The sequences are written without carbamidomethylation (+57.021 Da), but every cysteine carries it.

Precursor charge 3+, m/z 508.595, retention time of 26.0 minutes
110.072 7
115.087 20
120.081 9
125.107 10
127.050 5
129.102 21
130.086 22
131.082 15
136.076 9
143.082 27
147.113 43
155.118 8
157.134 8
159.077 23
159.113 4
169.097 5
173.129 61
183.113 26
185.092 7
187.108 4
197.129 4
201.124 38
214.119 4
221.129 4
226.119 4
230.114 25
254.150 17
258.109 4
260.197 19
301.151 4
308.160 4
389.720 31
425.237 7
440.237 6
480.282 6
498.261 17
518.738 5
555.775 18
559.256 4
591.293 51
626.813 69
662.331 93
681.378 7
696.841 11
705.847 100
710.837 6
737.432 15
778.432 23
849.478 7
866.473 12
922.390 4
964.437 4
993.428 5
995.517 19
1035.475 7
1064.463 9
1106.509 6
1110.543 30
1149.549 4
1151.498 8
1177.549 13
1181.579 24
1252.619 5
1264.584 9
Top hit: LSAAADEETRGYLK, 0.99
Elemental formula: C65H106N18O24
Matched intensity: 78%
Bonds covered: 11 of 13
Protein match: Methyl-accepting chemotaxis protein (pilJ, Q0KDN4)
Protein positions: 282-295
Taxon: Cupriavidus necator
Measured neutral mass: 1522.763 Da
Order not fixed by the main ion series: T9-R10, G11-Y12
Ion assignments: 147.113 y1, 260.197 y2, 480.282 y4, 737.432 y6, 866.473 y7, 995.517 y8, 498.261 y8^2, 1110.543 y9, 555.775 y9^2, 1181.579 y10, 591.293 y10^2, 1252.619 y11, 626.813 y11^2, 662.331 y12^2, 705.847 y13^2, 201.124 b2, 1264.584 b12, 129.102 y1-18, 130.086 y1-17, 696.841 y13-18^2, 183.113 b2-18, 254.150 b3-18, 173.129 a2, 115.087 internal-AA-28, 131.082 internal-SA-28, 143.082 internal-AA, 159.077 internal-SA, 214.119 internal-AAA, 230.114 internal-SAA, 258.109 internal-AAD, 301.151 internal-SAAA, 136.076 imm(Y)

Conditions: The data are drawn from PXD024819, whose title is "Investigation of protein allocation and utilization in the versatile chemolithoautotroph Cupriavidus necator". Taxonomy: Cupriavidus necator H16. Conditions of this sample: strain: H16 (DSM 428); genome: GCA_000009285.2; material: whole cells; setting: chemostat steady state; medium: minimal medium, ammonium limitation (fructose carbon source); dilution rate: 0.25 per hour. Digestion: trypsin. Precursors were fragmented using HCD; instrument: Q Exactive HF.